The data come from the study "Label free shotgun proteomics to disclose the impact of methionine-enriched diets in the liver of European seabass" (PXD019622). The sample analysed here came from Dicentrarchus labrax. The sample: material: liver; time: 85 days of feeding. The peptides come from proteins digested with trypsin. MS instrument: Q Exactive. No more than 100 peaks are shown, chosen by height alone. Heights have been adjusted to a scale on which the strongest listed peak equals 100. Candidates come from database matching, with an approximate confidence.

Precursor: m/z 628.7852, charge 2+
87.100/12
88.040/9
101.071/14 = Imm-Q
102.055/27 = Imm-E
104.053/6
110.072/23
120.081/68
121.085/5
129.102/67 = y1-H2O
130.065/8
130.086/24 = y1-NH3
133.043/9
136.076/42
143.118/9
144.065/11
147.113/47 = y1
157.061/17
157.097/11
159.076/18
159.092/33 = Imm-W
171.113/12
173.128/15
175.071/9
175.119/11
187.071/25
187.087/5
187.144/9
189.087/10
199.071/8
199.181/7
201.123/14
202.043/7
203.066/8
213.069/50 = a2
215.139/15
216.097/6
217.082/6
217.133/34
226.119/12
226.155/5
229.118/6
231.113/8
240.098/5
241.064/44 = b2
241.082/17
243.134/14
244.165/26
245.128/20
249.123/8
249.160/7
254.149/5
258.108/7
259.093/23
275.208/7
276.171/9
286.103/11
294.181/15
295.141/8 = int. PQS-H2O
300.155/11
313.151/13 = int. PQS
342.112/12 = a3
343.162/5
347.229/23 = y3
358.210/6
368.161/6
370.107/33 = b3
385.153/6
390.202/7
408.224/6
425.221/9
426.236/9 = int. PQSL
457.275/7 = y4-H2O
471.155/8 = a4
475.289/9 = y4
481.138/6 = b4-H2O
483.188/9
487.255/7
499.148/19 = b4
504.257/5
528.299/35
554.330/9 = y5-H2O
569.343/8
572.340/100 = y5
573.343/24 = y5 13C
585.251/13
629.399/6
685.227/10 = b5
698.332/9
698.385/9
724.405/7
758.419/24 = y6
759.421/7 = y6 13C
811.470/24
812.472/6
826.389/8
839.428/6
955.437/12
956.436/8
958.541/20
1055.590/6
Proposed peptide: C[+39.9949]PEEWPQSLK
Est. probability: 75%
Neutral mass: 1255.556 Da